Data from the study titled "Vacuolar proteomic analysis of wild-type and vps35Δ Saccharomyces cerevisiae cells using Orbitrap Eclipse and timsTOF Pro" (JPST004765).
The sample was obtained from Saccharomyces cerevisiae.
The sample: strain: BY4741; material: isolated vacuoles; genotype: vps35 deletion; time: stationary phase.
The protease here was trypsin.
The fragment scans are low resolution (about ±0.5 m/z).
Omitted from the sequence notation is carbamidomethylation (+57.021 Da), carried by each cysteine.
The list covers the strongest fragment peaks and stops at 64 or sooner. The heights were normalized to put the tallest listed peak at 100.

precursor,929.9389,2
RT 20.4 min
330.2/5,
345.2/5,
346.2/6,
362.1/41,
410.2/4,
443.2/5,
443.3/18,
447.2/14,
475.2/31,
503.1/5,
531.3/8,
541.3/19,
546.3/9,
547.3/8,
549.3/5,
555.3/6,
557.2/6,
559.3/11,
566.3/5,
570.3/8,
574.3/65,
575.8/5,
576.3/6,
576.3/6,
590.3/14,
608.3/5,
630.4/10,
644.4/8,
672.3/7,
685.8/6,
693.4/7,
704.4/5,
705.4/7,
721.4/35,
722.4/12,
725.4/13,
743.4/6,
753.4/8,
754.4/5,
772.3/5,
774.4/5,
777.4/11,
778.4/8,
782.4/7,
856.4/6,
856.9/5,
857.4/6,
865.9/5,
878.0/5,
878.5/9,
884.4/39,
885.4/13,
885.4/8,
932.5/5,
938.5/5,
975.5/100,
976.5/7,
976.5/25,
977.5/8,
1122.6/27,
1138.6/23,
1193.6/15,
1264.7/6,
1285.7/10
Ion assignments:
721.4: y6
1285.7: y12
574.3: b5
1138.6: b11
590.3: y5-NH3
704.4: y6-NH3
557.2: b5-NH3
546.3: a5
722.4: y6+i
Suggested sequence: NPYAKTTGSMSNKSNMK - 0.60; alternatively another sequence or form - 0.40
Observed mass: 1857.863 Da